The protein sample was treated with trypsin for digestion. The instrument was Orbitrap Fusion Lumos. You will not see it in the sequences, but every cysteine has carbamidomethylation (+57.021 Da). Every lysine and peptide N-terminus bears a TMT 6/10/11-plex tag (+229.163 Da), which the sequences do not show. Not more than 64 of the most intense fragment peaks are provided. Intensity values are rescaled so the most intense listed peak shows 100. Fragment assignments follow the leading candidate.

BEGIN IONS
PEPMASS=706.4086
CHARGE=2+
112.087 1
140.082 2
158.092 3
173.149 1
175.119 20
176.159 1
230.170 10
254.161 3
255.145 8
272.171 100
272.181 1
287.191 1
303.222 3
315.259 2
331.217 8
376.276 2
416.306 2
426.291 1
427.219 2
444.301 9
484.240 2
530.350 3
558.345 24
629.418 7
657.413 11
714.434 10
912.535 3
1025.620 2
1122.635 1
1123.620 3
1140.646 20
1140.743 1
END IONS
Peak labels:
  175.12 y1
  272.17 y2
  331.22 b1
  444.30 b2
  558.35 b3
  657.41 b4
  714.43 b5
  912.54 b7
  1025.62 b8
  1140.65 b9
  158.09 y1-NH3
  254.16 y2-H2O
  255.15 y2-NH3
  426.29 b2-H2O
  1122.64 b9-H2O
  1123.62 b9-NH3
  303.22 a1
  416.31 a2
  530.35 a3
  629.42 a4
  427.22 internal-PTLD
  112.09 imm. R-NH3
  230.17 cleaved tag
Putative peptide: TLNVGPTLDPR, very strong
Mods: only the fixed ones
Chemical formula: C59[13C]4H107N16[15N]O19
Calculated mass: 1410.8034 Da
Error: -0.5 ppm
Matched intensity: 95%
Observed mass: 1410.803 Da
Cleavage: one end was not made by the enzyme
Stretches of unproven order: P6-T7